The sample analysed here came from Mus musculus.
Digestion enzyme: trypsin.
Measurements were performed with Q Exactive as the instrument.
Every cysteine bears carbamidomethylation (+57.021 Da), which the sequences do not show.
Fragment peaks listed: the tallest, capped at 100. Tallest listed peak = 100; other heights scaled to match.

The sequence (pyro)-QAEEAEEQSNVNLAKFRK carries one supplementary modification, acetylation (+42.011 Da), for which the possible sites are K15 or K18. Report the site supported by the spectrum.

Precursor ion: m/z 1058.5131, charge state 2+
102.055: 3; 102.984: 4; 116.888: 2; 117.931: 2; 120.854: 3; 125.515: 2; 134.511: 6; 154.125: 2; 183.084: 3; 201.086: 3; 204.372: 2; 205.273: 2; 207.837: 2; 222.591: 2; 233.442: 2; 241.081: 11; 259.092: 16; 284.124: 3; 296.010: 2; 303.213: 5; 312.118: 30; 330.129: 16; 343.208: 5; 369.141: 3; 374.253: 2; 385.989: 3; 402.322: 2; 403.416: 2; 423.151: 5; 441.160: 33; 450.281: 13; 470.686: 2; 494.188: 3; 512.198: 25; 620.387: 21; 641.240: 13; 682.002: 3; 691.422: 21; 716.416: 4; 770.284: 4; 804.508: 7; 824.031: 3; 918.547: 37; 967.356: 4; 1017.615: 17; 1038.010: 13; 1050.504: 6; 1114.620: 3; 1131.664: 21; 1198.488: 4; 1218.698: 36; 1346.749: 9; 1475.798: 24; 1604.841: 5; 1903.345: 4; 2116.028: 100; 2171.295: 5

Site: K15. Peptide: (pyro)-QAEEAEEQSNVNLAK(ac)FRK. A modification at K15 accounts for y2 at 303.213 and y3 at 450.281, whereas one at K18 does not.

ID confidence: 0.99
Peak identities:
mz,ion
2116.028,precursor
918.547,y7
1218.698,y10
441.160,b4
312.118,b3
512.198,b5
1475.798,y12
691.422,y5
1131.664,y9
620.387,y4
1017.615,y8
330.129,internal AEE
259.092,internal EE
450.281,y3
641.240,b6
241.081,internal EE-H2O
1346.749,y11
804.508,y6
423.151,b4-H2O
1604.841,y13
303.213,y2
1198.488,b11
770.284,b7
967.356,b9-H2O
1114.620,y9-NH3
494.188,b5-H2O
201.086,internal AE
102.055,immonium E
284.124,a3